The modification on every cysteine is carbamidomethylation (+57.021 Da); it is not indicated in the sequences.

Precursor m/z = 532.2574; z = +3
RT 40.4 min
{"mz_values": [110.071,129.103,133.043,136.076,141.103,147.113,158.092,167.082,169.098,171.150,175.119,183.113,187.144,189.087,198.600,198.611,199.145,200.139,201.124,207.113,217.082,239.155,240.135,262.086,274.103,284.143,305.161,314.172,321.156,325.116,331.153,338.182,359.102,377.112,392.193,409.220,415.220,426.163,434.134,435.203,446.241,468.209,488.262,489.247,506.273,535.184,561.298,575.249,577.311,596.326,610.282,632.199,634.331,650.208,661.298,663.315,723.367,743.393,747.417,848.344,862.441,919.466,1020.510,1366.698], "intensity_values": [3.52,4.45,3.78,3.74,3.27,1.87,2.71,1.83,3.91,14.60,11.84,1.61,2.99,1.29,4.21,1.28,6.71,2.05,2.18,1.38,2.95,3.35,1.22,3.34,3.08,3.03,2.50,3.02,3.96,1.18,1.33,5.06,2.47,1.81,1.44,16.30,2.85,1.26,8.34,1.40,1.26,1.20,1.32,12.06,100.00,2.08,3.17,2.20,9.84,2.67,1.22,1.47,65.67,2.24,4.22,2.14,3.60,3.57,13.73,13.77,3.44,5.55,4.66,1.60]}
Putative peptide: VVDTCTGDLGAPAYR [very strong, 99%]
Mods: only the fixed ones | Calculated monoisotopic mass: 1593.7457 Da | Matched intensity: 83% | Bonds covered: 13 of 14 | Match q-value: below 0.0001 | Residues whose order the peaks leave open: none
Interpreted peaks: 175.119 [y1 +R], 338.182 [y2 +Y], 409.220 [y3 +A], 506.273 [y4 +P], 577.311 [y5 +A], 634.331 [y6 +G], 747.417 [y7 +L], 862.441 [y8 +D], 919.466 [y9 +G], 1020.510 [y10 +T], 199.145 [b2 +VV], 314.172 [b3 +D], 415.220 [b4 +T], 575.249 [b5 +C], 848.344 [b8 +TGD], 158.092 [y1-NH3], 321.156 [y2-NH3], 392.193 [y3-NH3], 488.262 [y4-H2O], 489.247 [y4-NH3], 171.150 [a2], 141.103 [internal-AP-CO], 169.098 [internal-AP], 189.087 [internal-DT-CO], 217.082 [internal-DT], 240.135 [internal-APA], 262.086 [internal-TC], 274.103 [internal-TGD], 359.102 [internal-DTC-H2O], 377.112 [internal-DTC], 434.134 [internal-CTGD], 133.043 [immonium C(cam)], 136.076 [immonium Y]

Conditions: The sample: organism: Treponema phagedenis; material: cell pellet. The protease here was trypsin. The peptides were measured on Q Exactive.